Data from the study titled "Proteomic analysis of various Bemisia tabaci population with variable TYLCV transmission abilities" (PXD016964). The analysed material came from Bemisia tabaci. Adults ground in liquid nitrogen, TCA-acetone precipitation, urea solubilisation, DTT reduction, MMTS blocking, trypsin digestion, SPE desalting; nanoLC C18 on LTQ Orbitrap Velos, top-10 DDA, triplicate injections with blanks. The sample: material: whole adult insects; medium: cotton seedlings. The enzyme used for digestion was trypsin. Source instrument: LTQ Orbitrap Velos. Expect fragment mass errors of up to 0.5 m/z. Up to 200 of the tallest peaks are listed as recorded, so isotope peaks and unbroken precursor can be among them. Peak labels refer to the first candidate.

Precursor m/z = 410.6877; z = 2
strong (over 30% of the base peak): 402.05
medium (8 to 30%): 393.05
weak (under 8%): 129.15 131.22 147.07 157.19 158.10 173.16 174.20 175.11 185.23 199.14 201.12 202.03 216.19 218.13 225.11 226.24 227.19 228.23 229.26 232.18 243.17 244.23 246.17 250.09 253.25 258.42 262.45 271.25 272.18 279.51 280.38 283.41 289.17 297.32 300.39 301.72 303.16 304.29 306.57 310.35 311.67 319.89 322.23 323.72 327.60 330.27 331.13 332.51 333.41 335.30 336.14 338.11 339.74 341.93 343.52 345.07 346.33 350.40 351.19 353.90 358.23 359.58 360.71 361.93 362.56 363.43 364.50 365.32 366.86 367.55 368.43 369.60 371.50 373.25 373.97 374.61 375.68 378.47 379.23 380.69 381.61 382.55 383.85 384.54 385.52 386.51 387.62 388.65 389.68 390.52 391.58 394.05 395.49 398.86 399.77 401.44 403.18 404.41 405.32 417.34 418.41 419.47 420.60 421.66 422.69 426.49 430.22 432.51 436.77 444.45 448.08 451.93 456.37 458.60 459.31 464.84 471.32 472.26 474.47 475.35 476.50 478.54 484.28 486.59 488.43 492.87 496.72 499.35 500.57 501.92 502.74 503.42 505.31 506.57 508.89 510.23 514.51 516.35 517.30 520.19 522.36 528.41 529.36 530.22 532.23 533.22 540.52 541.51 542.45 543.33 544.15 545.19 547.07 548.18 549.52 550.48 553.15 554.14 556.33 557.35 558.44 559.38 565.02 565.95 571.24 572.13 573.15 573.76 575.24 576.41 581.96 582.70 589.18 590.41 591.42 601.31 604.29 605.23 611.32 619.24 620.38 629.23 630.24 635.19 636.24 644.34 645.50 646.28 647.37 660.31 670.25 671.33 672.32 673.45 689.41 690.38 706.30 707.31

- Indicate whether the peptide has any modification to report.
  No modifications to list.

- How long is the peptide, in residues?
  8 residues in total.

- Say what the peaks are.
  prec-H2O^2	402.05
y6^2	353.90
y3	418.41
y5	619.24
y4	532.23
y2	232.18
y5 13C	620.38
y4 13C	533.22
y3 13C	419.47

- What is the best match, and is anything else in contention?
  GGSSNWGR - almost certain

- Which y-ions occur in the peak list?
  y2, y3, y4, y5 and y6.

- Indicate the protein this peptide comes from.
  RRM domain-containing protein (BEMITA_LOCUS12562, A0A9P0AN00), residues 226 to 233.